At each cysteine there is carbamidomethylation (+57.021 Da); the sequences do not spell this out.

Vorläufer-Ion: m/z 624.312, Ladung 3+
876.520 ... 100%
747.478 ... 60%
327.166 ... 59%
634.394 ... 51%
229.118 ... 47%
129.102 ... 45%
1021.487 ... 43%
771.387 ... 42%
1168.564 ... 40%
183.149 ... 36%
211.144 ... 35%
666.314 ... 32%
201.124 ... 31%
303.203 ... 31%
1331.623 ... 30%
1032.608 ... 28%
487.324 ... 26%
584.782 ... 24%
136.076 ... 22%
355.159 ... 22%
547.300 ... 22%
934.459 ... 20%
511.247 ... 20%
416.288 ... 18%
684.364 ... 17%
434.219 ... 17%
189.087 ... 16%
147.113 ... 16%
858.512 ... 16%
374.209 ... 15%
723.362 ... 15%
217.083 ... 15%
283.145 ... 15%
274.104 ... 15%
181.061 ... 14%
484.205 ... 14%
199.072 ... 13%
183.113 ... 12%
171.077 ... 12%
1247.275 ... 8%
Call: LDTPLYFSYSHLVCR
Est. probability: 0.99
Calculated mass: 1869.9084 Da
Matched intensity: 38%
Backbone bonds with an ion: 9 of 14
From protein: Prolyl 3-hydroxylase 1 (P3H1, Q32P28)
Species: Homo sapiens
Residues whose order the peaks leave open: L1-D2, T3-L5, V13-R15
Labelled peaks: imm(Y) (136.076), a2 (201.124), b2 (229.118), int(PLY) (374.209), y3 (434.219), y8^2 (511.247), y4 (547.300), y9^2 (584.782), y10^2 (666.314), y5 (684.364), y6 (771.387), y7 (934.459), y8 (1021.487), y9 (1168.564), y10 (1331.623)
Probable co-eluting peptide: ESGVELFAIGVK, 2+, precursor 624.85. Ions: y1 (147.113), b2 (217.083), b3 (274.104), y3 (303.203), y4 (416.288), y5 (487.324), y6 (634.394), y7 (747.478), y8 (876.520), y10 (1032.608)

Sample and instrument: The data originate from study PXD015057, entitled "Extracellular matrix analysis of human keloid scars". Organism of origin: Homo sapiens. Experimental condition: material: dermis (de-epithelialized skin); extract: 0.5 M sodium chloride (loosely bound ECM fraction). The peptides result from digestion with trypsin. The mass spectrometer used for acquisition was Q Exactive.